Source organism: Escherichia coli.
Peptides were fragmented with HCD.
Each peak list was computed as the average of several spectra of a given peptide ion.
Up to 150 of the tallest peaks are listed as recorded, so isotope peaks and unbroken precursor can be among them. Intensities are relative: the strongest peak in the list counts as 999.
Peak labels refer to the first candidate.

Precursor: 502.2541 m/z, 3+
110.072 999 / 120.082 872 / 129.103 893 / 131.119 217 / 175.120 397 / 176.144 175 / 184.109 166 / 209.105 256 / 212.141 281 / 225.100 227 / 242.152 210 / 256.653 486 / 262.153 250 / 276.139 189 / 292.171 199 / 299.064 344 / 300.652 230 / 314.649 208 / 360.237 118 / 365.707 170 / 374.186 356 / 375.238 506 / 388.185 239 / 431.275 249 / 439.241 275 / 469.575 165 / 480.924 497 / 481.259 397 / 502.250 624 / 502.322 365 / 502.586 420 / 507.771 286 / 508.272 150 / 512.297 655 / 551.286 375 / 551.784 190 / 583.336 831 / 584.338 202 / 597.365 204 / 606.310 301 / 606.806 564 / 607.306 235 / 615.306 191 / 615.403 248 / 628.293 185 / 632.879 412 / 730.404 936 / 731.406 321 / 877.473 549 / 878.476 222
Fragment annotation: 175.120 = y1, 262.153 = y2, 375.238 = y3, 512.297 = y4, 256.653 = y4++, 583.336 = y5, 292.171 = y5++, 730.404 = y6, 365.707 = y6++, 877.473 = y7, 439.241 = y7++, 507.771 = y8++, 551.286 = y9++, 276.139 = b2, 628.293 = b5, 314.649 = b5++, 388.185 = b6++, 606.310 = y10-H2O++, 606.806 = y10-NH3++, 212.141 = b2-CH4SO, 480.924 = prec-CH4SO+++, 502.250 = prec+++, 209.105 = AH internal, 225.100 = SH internal, 481.259 = KQSH internal, 110.072 = immonium H, 120.082 = immonium F, 502.586 = prec+++ isotope, 508.272 = y8++ isotope, 551.784 = y9++ isotope, 584.338 = y5 isotope, 607.306 = y10-NH3++ isotope, 731.406 = y6 isotope, 878.476 = y7 isotope
Interpretation: M[+15.9949]KQSHFFAHLSR - 0.99
Formula: C67H101N21O17S | Calculated monoisotopic mass: 1503.7405 Da | Protein match: 5'-deoxynucleotidase YfbR (yfbR, P76491) | Location: 1-12 | Organism: Escherichia coli